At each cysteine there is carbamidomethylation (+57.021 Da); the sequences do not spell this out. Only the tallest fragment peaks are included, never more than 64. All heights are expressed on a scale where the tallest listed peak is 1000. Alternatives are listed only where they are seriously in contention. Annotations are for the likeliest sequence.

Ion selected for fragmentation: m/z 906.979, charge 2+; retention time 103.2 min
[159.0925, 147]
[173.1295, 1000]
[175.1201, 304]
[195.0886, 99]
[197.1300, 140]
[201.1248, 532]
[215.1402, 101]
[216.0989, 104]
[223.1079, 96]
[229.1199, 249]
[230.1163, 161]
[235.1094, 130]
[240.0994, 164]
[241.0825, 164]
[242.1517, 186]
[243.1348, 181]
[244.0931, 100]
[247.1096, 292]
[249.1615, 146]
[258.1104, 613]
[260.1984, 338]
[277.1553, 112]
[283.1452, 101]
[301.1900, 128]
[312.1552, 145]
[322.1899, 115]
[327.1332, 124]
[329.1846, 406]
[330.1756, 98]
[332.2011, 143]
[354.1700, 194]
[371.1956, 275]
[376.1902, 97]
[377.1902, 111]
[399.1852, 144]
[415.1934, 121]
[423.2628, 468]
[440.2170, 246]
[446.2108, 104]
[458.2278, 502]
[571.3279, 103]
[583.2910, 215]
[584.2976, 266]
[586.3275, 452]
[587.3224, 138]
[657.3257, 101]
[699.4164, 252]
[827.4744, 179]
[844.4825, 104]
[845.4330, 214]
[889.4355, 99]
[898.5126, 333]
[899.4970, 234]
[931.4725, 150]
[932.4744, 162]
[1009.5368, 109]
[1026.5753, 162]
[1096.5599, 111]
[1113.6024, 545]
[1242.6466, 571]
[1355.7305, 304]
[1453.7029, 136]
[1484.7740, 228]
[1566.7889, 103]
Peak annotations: y2 +LK = 260.1984; y3 +Y = 423.2628; y4 +Y = 586.3275; y5 +L = 699.4164; y6 +Q = 827.4744; y7 +A = 898.5126; y8 +Q = 1026.5753; y9 +S = 1113.6024; y10 +E = 1242.6466; y11 +L = 1355.7305; y12 +E = 1484.7740; b2 +SL = 201.1248; b3 +Q = 329.1846; b4 +E = 458.2278; y8-NH3 = 1009.5368; b3-NH3 = 312.1552; b4-H2O = 440.2170; a2 = 173.1295; a3 = 301.1900; int. EL-CO = 215.1402; int. SQ = 216.0989; int. QE-CO = 230.1163; int. QE-H2O = 240.0994; int. LQ = 242.1517; int. EL = 243.1348; int. LY-CO = 249.1615; int. QE = 258.1104; int. LY = 277.1553; int. LQE = 371.1956; int. SQAQ = 415.1934
Possible peptides:
1. SLQELESQAQLYYLK - very high
PTMs: none
Theoretical neutral mass: 1811.9305 Da
Backbone bonds with an ion: 12 of 14
From protein: ATP-dependent RNA helicase (A0A8R2QYR7)
Stretches of unproven order: S1-L2, L14-K15

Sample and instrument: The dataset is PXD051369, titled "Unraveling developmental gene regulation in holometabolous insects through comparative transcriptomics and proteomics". organism=Bombyx mori. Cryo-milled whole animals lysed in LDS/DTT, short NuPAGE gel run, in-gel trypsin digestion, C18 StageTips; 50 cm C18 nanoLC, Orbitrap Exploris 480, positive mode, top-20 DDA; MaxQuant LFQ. Sample details: material: whole animal; time: egg, freshly laid (white); stage: egg. The enzyme used for digestion was trypsin. For these measurements the instrument was Orbitrap Exploris 480 and fragmentation was done by HCD.